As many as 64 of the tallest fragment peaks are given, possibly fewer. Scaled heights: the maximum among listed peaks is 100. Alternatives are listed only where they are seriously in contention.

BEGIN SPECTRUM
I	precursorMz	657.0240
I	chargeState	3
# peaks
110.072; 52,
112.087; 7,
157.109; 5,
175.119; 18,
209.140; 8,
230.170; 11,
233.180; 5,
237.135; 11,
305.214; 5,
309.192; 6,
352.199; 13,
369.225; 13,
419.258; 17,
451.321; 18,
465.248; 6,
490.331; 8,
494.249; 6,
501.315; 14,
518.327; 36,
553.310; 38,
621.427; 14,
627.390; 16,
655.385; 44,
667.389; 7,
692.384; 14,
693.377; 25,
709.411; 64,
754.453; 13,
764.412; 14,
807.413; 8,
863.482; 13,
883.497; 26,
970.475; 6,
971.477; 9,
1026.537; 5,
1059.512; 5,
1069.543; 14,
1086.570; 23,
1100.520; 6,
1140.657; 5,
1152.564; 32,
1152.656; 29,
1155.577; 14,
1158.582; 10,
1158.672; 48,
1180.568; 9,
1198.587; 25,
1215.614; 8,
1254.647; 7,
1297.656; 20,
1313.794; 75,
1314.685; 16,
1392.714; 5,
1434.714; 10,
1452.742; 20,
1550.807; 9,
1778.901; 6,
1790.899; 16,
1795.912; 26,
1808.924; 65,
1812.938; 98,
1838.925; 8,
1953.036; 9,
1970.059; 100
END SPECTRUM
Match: [+304.2071]-NVHVEVYDRPSPPR
Assignment confidence: very strong, 99%
Calculated monoisotopic mass: 1968.0502 Da
Error: -0.0 ppm
Matched intensity: 42%
Observed mass: 1968.050 Da
Order taken from the database: Y7-D8, P10-S11
Marked peaks:
- y1, 175.119
- y3, 369.225
- y5, 553.310
- y6, 709.411
- y8++, 494.249
- y9, 1086.570
- y10, 1215.614
- y11, 1314.685
- y13, 1550.807
- b1, 419.258
- b2, 518.327
- b3, 655.385
- b4, 754.453
- b5, 883.497
- y1-H2O, 157.109
- y3-NH3, 352.199
- y6-NH3, 692.384
- y7-NH3, 807.413
- y8-NH3, 970.475
- y9-NH3, 1069.543
- y10-NH3, 1198.587
- y11-NH3, 1297.656
- y12-NH3, 1434.714
- a2, 490.331
- a3, 627.390
- int. VHVE, 465.248
- immonium H, 110.072
- immonium R-NH3, 112.087
- whole tag, 305.214

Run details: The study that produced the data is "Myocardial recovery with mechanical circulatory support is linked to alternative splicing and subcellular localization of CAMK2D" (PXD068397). The sample was obtained from Homo sapiens. Digestion was done with trypsin. Mass spectrometer: Q Exactive HF-X. Fragment peaks have been charge-reduced to 1+ wherever their charge could be determined.